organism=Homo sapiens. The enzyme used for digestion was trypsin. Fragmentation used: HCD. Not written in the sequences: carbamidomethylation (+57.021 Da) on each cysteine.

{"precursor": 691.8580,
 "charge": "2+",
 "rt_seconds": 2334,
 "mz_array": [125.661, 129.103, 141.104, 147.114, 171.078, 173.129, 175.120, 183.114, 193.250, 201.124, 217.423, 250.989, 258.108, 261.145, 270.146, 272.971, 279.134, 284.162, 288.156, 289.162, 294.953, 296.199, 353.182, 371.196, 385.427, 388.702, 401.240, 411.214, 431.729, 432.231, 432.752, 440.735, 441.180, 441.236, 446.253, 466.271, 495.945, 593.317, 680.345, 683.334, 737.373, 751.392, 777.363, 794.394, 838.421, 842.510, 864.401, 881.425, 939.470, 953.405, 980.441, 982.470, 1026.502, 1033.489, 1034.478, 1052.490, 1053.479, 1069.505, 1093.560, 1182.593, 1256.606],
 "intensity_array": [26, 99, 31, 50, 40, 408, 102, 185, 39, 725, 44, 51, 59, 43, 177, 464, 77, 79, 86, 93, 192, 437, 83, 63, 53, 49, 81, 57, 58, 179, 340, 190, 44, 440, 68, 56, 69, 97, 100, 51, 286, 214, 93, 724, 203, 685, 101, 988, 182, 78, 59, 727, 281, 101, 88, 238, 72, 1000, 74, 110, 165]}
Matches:
  ISISTSGGSFR[Deamidated]NR, very strong
PTMs: citrullination on R11 | Chemical formula: C57H95N19O21 | Monoisotopic mass: 1381.6950 Da | Precursor mass error: +4.7 ppm | Bond coverage: 11 of 12 | Species: Homo sapiens | Measured neutral mass: 1381.701 Da
Assignments:
173.129: a2
175.120: y1
183.114: b2-H2O
201.124: b2
270.146: int(SIS-H2O)
288.156: int(SIS)
289.162: y2
296.199: b3-H2O
401.240: b4
446.253: y3
593.317: y4
680.345: y5
683.334: p-NH3^2+
737.373: y6
777.363: y7-NH3
794.394: y7
864.401: y8-NH3
881.425: y8
982.470: y9
1052.490: y10-NH3
1069.505: y10
1182.593: y11